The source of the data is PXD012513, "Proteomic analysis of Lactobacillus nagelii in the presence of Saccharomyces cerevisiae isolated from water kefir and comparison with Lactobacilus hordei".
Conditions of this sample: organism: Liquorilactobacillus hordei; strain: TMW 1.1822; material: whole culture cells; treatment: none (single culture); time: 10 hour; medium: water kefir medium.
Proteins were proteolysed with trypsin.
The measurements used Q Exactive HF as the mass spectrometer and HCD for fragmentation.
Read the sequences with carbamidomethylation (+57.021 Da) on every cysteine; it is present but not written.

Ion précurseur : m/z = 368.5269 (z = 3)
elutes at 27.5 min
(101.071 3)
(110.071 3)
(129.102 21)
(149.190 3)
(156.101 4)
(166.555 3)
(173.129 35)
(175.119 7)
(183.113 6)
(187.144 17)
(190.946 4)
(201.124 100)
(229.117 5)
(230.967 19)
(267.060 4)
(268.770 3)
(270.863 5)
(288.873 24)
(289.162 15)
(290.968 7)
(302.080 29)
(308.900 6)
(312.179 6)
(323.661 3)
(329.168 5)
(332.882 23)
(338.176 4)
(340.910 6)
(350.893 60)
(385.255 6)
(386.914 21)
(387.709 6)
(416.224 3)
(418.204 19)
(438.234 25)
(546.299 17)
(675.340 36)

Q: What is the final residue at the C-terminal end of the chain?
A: R, that is, arginine.

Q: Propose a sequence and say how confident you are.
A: DLTVEKENR [99%]

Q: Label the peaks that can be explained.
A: 175.119 y1 | 289.162 y2 | 418.204 y3 | 546.299 y4 | 675.340 y5 | 338.176 y5++ | 387.709 y6++ | 438.234 y7++ | 229.117 b2 | 329.168 y5-H2O++ | 201.124 a2

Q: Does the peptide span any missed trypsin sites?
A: The sequence shows 1: after K6.

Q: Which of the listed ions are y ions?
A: y1, y2, y3, y4, y5, y6 and y7.